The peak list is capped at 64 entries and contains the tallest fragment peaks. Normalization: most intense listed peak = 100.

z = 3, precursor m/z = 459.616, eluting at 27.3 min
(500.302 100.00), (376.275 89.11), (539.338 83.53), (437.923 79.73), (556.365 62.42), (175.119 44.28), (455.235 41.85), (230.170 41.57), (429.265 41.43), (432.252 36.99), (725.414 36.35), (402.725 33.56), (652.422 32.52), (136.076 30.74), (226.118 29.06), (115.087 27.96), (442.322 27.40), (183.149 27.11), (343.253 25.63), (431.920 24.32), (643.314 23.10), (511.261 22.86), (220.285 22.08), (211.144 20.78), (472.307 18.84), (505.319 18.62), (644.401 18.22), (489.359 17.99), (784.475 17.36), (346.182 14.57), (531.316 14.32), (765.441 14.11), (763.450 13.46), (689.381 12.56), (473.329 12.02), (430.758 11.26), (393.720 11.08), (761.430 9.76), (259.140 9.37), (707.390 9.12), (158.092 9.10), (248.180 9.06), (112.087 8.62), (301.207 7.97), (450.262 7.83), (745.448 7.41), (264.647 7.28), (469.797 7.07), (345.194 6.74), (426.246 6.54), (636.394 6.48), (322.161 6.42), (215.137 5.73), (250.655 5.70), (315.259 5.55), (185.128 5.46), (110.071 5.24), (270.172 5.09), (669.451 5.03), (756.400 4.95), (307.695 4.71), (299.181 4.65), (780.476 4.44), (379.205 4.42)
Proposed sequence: (+229.16)-AQAPQLYK(+229.16)
Confidence: very strong
Mods: a TMT 6/10/11-plex tag on the N-terminus and a TMT 6/10/11-plex tag on K8
Formula: C58[13C]8H107N13[15N]2O16
Protein: Pantothenate synthetase (panC, A0ABX6NH73)
Location: 197-204
Observed mass: 1375.826 Da
Order taken from the database: none
Annotation: b3+ 500.302 | y1+ 376.275 | y2+ 539.338 | tag ion 230.170 | b2+ 429.265 | b5+ 725.414 | y3+ 652.422 | imm Y 136.076 | a3+ 472.307 | y4-NH3+ 763.450 | y5-NH3++ 430.758 | b1+ 301.207 | y2++ 270.172 | y4+ 780.476

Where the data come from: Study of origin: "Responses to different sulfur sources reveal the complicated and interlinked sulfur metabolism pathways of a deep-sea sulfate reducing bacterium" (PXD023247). Species: Oceanidesulfovibrio marinus. Sample conditions: run type: fraction series; strain: CS1; material: cells. The digestion used trypsin. MS2 spectra: HCD, acquired on Q Exactive Plus.